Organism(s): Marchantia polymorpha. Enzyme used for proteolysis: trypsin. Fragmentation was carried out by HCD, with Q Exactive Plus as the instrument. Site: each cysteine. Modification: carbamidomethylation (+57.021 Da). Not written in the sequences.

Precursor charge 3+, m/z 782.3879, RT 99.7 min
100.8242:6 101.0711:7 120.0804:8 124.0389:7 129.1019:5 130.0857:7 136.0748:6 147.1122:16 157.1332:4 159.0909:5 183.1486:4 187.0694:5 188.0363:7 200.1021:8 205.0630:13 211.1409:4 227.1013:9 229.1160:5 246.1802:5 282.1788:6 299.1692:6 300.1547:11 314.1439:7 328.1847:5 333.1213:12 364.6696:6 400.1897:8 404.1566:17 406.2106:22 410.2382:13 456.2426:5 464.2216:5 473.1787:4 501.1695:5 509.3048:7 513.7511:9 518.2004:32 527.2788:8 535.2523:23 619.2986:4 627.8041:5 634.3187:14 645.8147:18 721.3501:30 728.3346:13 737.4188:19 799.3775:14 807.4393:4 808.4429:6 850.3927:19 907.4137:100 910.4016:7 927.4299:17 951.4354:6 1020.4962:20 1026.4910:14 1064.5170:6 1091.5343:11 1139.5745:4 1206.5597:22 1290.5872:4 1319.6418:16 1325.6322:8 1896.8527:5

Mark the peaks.
147.11 y1 +K | 246.18 y2 +V | 406.21 y3 +C | 535.25 y4 +E | 634.32 y5 +V | 721.35 y6 +S | 850.39 y7 +E | 907.41 y8 +G | 1020.50 y9 +L | 1091.53 y10 +A | 1206.56 y11 +D | 1319.64 y12 +L | 205.06 b2 +GM[+15.9949] | 333.12 b3 +Q | 404.16 b4 +A | 518.20 b5 +N | 728.33 b7 +PL | 799.38 b8 +A | 927.43 b9 +Q | 1026.49 b10 +V | 1139.57 b11 +L | 1325.63 b13 +DA | 129.10 y1-H2O | 130.09 y1-NH3 | 501.17 b5-NH3 | 910.40 b9-NH3 | 183.15 internal PL-CO | 187.07 internal DA | 200.10 internal QA | 211.14 internal PL | 229.12 internal LD | 282.18 internal PLA | 299.17 internal AQV | 300.15 internal LDA | 314.14 internal QAN | 328.18 internal VLD | 410.24 internal PLAQ | 456.24 internal QVLD | 509.30 internal PLAQV | 101.07 immonium Q

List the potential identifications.
1. GM[+15.9949]QANPLAQVLDALGESVECVK (confidence 99%)